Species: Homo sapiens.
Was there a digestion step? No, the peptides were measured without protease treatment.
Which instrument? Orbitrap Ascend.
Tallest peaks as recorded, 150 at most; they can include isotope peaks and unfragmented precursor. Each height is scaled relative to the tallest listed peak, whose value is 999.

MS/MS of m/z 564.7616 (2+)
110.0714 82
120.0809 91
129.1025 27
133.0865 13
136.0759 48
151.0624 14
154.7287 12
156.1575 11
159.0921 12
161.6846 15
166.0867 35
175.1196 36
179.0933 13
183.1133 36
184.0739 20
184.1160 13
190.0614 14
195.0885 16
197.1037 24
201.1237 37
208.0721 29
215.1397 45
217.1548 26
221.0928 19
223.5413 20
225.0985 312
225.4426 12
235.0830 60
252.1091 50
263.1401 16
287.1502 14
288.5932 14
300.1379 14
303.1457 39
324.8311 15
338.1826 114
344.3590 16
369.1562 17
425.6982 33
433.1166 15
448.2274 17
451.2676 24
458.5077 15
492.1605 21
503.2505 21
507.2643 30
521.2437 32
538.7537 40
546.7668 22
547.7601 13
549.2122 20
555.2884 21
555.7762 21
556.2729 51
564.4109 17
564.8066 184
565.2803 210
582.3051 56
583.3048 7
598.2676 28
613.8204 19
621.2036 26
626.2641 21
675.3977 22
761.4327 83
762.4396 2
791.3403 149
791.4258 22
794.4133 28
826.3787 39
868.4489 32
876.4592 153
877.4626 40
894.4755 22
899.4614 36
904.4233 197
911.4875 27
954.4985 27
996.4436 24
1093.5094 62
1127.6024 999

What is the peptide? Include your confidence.
SHILEMDHF
Certainty: 99%

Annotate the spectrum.
110.0714 [H immonium], 120.0809 [F immonium], 166.0867 [y1+], 197.1037 [a2+], 225.0985 [b2+], 303.1457 [y2+], 338.1826 [b3+], 451.2676 [b4+], 521.2437 [y8++], 549.2122 [y4+], 791.3403 [y6+], 826.3787 [b7+], 904.4233 [y7+]

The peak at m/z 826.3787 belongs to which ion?
Peak m/z 826.3787 -> b7+: the first 7 residues (SHILEMD), charge 1+.

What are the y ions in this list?
y1, y2, y4, y6, y7 and y8.

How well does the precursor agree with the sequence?
Calculated m/z: 564.7608; error: +1.5 ppm.

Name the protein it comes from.
Cystathionine beta-synthase (CBS, P35520), residues 500 to 508.